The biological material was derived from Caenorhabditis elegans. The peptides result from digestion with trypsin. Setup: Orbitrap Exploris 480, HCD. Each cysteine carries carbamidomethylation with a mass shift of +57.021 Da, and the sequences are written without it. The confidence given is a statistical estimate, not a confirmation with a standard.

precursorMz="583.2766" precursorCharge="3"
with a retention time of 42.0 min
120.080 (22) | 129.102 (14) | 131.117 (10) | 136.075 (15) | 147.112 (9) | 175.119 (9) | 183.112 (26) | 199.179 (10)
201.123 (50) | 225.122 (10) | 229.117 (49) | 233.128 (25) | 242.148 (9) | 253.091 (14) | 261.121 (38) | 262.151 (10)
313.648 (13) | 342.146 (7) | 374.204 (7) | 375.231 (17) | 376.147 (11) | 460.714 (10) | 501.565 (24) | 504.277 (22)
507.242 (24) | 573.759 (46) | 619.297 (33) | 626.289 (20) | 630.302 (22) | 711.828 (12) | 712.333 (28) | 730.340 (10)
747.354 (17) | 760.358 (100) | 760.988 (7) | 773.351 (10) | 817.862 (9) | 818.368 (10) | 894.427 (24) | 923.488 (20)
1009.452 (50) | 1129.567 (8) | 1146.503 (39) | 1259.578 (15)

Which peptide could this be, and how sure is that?
IDPYLHDFQDEISR
Posterior probability: 90%

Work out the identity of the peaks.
[(120.080, "immonium F"), (136.075, "immonium Y"), (175.119, "y1"), (201.123, "a2"), (229.117, "b2"), (233.128, "internal-PY-CO"), (253.091, "internal-HD"), (261.121, "internal-PY"), (262.151, "y2"), (374.204, "internal-PYL"), (375.231, "y3"), (376.147, "internal-DPY"), (504.277, "y4"), (507.242, "y12³⁺"), (573.759, "y9²⁺"), (619.297, "y5"), (626.289, "internal-PYLHD"), (630.302, "y10²⁺"), (711.828, "y11²⁺"), (730.340, "y6-NH3"), (747.354, "y6"), (760.358, "y12²⁺"), (817.862, "y13²⁺"), (818.368, "y13²⁺ iso1"), (894.427, "y7"), (1009.452, "y8"), (1146.503, "y9"), (1259.578, "y10")]